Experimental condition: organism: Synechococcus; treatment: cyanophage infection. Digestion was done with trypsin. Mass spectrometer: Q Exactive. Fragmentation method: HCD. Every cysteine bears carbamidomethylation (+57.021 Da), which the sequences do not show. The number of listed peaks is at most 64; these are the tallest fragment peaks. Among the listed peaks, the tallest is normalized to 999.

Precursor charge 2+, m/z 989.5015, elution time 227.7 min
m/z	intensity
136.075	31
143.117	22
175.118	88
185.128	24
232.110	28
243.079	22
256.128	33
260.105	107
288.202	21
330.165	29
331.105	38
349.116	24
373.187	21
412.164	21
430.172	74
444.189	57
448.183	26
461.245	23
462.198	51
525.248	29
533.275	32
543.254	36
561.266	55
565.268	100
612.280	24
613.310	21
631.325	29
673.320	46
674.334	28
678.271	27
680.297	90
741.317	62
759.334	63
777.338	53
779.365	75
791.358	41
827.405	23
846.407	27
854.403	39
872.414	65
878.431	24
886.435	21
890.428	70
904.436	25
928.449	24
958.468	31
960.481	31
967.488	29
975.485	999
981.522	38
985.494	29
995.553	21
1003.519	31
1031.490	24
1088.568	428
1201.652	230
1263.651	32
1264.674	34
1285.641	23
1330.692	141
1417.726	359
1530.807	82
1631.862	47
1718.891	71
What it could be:
  VCSTLSEILPVVDNFER, probability 99%
Chemical formula: C86H140N22O29S; Calculated monoisotopic mass: 1976.9877 Da; Precursor mass error: +0.4 ppm; Explained intensity: 77%; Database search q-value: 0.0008; Observed mass: 1976.988 Da; Termini: one end was not made by the enzyme; Residues whose order the peaks leave open: V1-C2, N14-E16
Peak identities: 175.118: y1, 232.110: a2, 260.105: b2, 330.165: internal-LSE, 331.105: internal-CST-H2O, 349.116: internal-CST, 430.172: b4-H2O, 448.183: b4, 462.198: internal-CSTL, 533.275: a5, 543.254: b5-H2O, 561.266: b5, 565.268: y4, 680.297: y5, 759.334: b7-H2O, 777.338: b7, 779.365: y6, 872.414: b8-H2O, 878.431: y7, 890.428: b8, 975.485: y8, 985.494: b9-H2O, 1088.568: y9, 1201.652: y10, 1330.692: y11, 1417.726: y12, 1530.807: y13, 1631.862: y14, 1718.891: y15